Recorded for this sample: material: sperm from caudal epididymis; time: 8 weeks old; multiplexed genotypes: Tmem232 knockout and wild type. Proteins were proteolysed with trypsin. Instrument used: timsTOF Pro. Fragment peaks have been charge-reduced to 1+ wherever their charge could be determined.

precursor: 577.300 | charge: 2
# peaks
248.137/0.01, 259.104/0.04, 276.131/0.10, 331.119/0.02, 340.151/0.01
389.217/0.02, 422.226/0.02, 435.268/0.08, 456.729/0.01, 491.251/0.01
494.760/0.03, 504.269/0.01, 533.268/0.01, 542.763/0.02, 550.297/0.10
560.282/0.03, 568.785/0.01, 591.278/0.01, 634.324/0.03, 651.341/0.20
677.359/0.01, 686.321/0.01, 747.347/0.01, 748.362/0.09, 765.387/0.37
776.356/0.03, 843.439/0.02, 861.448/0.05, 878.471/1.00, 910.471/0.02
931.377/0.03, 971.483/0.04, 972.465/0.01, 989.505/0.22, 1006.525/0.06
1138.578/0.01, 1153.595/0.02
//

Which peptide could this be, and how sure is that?
FQLNTDFLR (near certain)

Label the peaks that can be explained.
435.268 y3; 550.297 y4; 651.341 y5; 765.387 y6; 878.471 y7; 1006.525 y8; 276.131 b2; 389.217 b3; 533.268 y4-NH3; 634.324 y5-NH3; 748.362 y6-NH3; 861.448 y7-NH3; 989.505 y8-NH3; 494.760 y8-H2O(2+); 259.104 b2-NH3; 248.137 a2; 568.785 precursor-NH3(2+); 1153.595 precursor

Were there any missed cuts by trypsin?
Zero missed sites.

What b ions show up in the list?
b2 and b3.

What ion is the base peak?
The signal at m/z 878.471 corresponds to y7, namely the last 7 residues (LNTDFLR), charge 1+.